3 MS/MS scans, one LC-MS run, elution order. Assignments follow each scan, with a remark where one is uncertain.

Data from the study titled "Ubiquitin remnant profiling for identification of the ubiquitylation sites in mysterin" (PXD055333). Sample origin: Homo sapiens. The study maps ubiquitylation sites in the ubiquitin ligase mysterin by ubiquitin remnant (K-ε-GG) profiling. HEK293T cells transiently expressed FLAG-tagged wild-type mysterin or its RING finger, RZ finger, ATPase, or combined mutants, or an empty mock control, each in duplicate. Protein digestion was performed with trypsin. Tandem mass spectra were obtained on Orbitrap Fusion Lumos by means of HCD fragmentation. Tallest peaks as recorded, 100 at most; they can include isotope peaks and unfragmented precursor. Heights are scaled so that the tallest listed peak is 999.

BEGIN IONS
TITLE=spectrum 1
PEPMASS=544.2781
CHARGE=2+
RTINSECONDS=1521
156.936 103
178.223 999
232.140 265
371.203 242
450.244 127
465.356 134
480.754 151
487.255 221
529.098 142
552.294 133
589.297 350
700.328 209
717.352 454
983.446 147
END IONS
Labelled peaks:
589.30: y6
717.35: y7
371.20: b2
700.33: y7-NH3
Candidate sequences: {"K[+114.0429]QQGPKNSS": "75%", "something else": "25%"}

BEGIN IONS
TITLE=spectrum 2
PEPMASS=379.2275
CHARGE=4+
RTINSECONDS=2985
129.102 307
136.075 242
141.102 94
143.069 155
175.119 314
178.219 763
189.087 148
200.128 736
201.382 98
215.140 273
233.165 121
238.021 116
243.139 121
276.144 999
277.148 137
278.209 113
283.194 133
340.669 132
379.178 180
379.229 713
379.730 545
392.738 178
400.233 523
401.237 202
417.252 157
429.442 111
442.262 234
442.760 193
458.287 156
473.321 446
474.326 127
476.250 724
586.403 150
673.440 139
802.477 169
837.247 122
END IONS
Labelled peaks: none made
Candidate sequences: no confident match

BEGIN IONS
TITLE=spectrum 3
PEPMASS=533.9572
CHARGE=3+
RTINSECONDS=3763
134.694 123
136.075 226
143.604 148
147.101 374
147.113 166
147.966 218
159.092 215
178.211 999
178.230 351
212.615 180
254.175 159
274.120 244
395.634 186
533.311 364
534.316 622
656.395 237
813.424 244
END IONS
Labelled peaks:
147.11: y1
212.62: y3²⁺
813.42: y5
656.40: b6
136.08: Imm-Y
Candidate sequences: {"KETLLAMFK[+114.0429]YNK": "75%", "something else": "25%"}